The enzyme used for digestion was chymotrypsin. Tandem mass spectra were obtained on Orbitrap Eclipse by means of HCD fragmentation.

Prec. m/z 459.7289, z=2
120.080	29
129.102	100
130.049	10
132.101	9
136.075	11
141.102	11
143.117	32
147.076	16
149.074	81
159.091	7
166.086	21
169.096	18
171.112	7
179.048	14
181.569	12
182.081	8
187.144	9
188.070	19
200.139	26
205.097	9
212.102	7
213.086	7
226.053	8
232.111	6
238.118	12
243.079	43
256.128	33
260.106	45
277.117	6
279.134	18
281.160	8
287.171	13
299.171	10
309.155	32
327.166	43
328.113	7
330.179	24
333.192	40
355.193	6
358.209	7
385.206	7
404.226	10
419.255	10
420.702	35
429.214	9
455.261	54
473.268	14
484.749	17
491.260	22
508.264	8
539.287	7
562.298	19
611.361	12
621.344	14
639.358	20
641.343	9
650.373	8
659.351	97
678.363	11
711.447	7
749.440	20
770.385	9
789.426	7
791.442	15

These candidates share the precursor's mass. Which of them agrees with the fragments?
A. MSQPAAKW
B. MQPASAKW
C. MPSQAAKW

B - MQPASAKW.

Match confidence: 0.99
Fragment ions:
659.351 → y_6
455.261 → internal PASAK
260.106 → b_2
243.079 → b_2-17
327.166 → internal PASA
333.192 → y_2
256.128 → internal PAS
330.179 → y_6(2+)
491.260 → y_4
562.298 → y_5
287.171 → internal SAK
238.118 → internal PAS-18
404.226 → y_3
205.097 → y_1
770.385 → y_7-17
641.343 → y_6-18
159.091 → Imm-W
385.206 → y_7-18(2+)
358.209 → internal ASAK
232.111 → a_2